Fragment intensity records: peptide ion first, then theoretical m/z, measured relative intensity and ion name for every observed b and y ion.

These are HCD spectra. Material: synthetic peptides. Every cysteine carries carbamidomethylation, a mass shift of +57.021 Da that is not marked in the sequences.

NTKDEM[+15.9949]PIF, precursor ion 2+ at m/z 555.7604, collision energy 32
(166.09,15) y1
(216.10,7) b2
(368.15,25) b6(2+)
(376.22,6) y3
(416.68,3) b7(2+)
(459.22,18) b4
(588.26,12) b5
(735.30,100) b6
(895.42,4) y7
(945.43,5) b8

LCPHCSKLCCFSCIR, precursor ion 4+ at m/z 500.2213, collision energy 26
(175.12,2) y1
(254.62,2) b4(2+)
(274.12,17) b2
(288.20,2) y2
(439.52,1) b10(3+)
(442.20,2) b7(2+)
(448.23,9) y3
(508.23,2) b4
(535.27,25) y4
(543.24,42) y12(3+)
(575.59,100) y13(3+)
(628.93,35) y14(3+)
(682.33,7) y5
(745.82,24) y11(2+)
(814.35,7) y12(2+)
(842.36,5) y6
(1002.40,2) y7

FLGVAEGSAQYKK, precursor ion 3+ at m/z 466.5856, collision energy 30
(147.11,33) y1
(261.16,37) b2
(275.21,13) y2
(318.18,15) b3
(319.19,4) y5(2+)
(362.70,4) y6(2+)
(391.21,20) y7(2+)
(438.27,15) y3
(455.74,21) y8(2+)
(491.25,81) y9(2+)
(540.79,15) y10(2+)
(566.33,8) y4
(569.30,100) y11(2+)
(617.33,5) b6
(625.84,20) y12(2+)
(637.37,16) y5
(724.40,13) y6
(781.42,80) y7
(910.46,35) y8
(981.50,62) y9

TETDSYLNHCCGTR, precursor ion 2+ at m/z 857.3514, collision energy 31
(175.12,8) y1
(231.10,43) b2
(332.15,7) b3
(333.19,6) y3
(447.17,7) b4
(493.22,19) y4
(590.75,7) y9(2+)
(634.27,43) y10(2+)
(653.25,47) y5
(742.31,60) y12(2+)
(790.31,68) y6
(806.83,6) y13(2+)
(904.35,100) y7
(1017.44,68) y8
(1180.50,23) y9

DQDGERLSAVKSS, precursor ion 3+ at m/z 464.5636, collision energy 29
(106.05,7) y1
(193.08,11) y2
(244.09,27) b2
(246.14,2) y5(2+)
(289.66,2) y6(2+)
(321.18,14) y3
(351.15,1) b6(2+)
(359.12,4) b3
(420.25,9) y4
(424.25,6) y8(2+)
(488.77,4) y9(2+)
(491.28,13) y5
(517.29,44) y10(2+)
(574.80,100) y11(2+)
(578.31,12) y6
(638.83,2) y12(2+)
(643.82,3) b12(2+)
(691.40,1) y7
(701.28,1) b6
(1071.51,1) b10

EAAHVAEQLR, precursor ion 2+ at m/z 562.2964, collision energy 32
(175.12,11) y1
(201.09,7) b2
(272.12,1) b3
(288.20,3) y2
(409.18,25) b4
(416.26,9) y3
(426.74,49) y7(2+)
(462.26,19) y8(2+)
(497.78,9) y9(2+)
(508.25,10) b5
(545.30,14) y4
(579.29,3) b6
(616.34,100) y5
(708.33,2) b7
(715.41,84) y6
(836.39,2) b8
(852.47,19) y7
(923.51,10) y8
(949.47,1) b9

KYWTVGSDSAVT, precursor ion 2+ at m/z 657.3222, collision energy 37
(120.07,97) y1
(219.13,67) y2
(292.17,20) b2
(368.19,3) b6(2+)
(478.24,54) b3
(512.74,8) b9(2+)
(579.29,28) b4
(678.36,81) b5
(735.38,27) b6
(822.41,19) b7
(937.44,56) b8
(1024.47,58) b9
(1095.51,100) b10

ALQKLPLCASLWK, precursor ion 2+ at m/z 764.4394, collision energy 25
(147.11,7) y1
(185.13,5) b2
(313.19,17) b3
(333.19,10) y2
(441.28,16) b4
(533.31,4) y4
(554.37,57) b5
(604.35,2) y5
(608.35,5) y10(2+)
(672.38,12) y11(2+)
(691.39,2) b12(2+)
(974.51,100) y8
(1087.60,31) y9
(1195.69,5) b11
(1215.69,10) y10

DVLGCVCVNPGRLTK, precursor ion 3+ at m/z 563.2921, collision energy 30
(147.11,6) y1
(215.10,42) b2
(248.16,4) y2
(328.19,4) b3
(336.21,2) y6(2+)
(361.24,2) y3
(385.21,1) b4
(393.24,1) y7(2+)
(517.35,1) y4
(522.78,12) y9(2+)
(545.24,1) b5
(572.32,14) y10(2+)
(574.37,2) y5
(644.31,1) b6
(652.33,21) y11(2+)
(671.42,34) y6
(680.84,99) y12(2+)
(737.39,100) y13(2+)
(785.46,23) y7
(804.34,1) b7
(884.53,10) y8
(1044.56,20) y9
(1143.63,6) y10
(1327.62,1) b12